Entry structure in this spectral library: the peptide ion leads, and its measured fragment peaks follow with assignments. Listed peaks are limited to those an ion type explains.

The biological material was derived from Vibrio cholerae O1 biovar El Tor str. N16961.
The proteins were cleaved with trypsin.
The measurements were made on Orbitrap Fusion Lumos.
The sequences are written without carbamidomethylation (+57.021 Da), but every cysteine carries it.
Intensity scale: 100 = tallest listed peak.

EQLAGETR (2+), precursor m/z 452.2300
102.054 | 14 a1
175.119 | 31 y1
240.098 | 47 b2-H2O
258.108 | 29 b2
276.166 | 37 y2
353.183 | 21 b3-H2O
462.233 | 59 y4
533.267 | 100 y5
646.356 | 70 y6
Posterior probability: 0.99

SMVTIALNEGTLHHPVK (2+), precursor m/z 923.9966
110.071 | 26 imm. H
129.102 | 37 y1-H2O
130.087 | 13 y1-NH3
147.113 | 36 y1
169.133 | 12 int(PV-CO)
191.085 | 32 a2
197.128 | 11 int(PV)
201.123 | 26 int(VT)
219.080 | 74 b2
228.133 | 17 int(LN)
275.125 | 13 int(HH)
318.148 | 33 b3
343.236 | 50 y3
401.186 | 82 b4-H2O
419.193 | 49 b4
462.282 | 24 y4-H2O
480.294 | 26 y4
500.280 | 12 y9-H2O²⁺
514.270 | 28 b5-H2O
532.279 | 13 b5
585.307 | 21 b6-H2O
603.324 | 13 b6
617.350 | 16 y5
888.501 | 39 y8
1017.536 | 25 y9
1114.553 | 13 y10-NH3
1131.586 | 56 y10
1244.659 | 48 y11
1298.695 | 14 y12-NH3
1315.710 | 100 y12
1428.806 | 28 y13
Posterior probability: 0.99

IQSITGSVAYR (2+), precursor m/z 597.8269
175.119 | 4 y1
198.088 | 2 int(QS-H2O)
214.156 | 2 a2
216.098 | 2 int(QS)
225.124 | 11 b2-NH3
242.150 | 25 b2
311.172 | 12 b3-H2O
312.158 | 1 b3-NH3
321.156 | 1 y2-NH3
329.183 | 10 b3
338.183 | 2 y2
392.194 | 1 y3-NH3
409.220 | 4 y3
424.257 | 2 b4-H2O
468.252 | 2 y9-H2O²⁺
508.289 | 3 y4
532.281 | 9 y10-H2O²⁺
595.321 | 4 y5
652.343 | 20 y6
735.378 | 1 y7-H2O
736.370 | 1 y7-NH3
753.390 | 43 y7
866.475 | 16 y8
935.497 | 4 y9-H2O
953.506 | 100 y9
1064.540 | 7 y10-NH3
1081.566 | 4 y10
Posterior probability: 0.99

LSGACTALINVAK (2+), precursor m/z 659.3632
129.102 | 63 y1-H2O
130.087 | 26 y1-NH3
147.113 | 68 y1
173.129 | 41 a2
201.123 | 32 b2
218.149 | 27 y2
240.135 | 50 b3-H2O
258.146 | 45 b3
431.262 | 35 y4
544.350 | 32 y5
657.433 | 35 y6
728.470 | 47 y7
829.515 | 77 y8
989.556 | 100 y9
1117.608 | 36 y11
Posterior probability: 0.99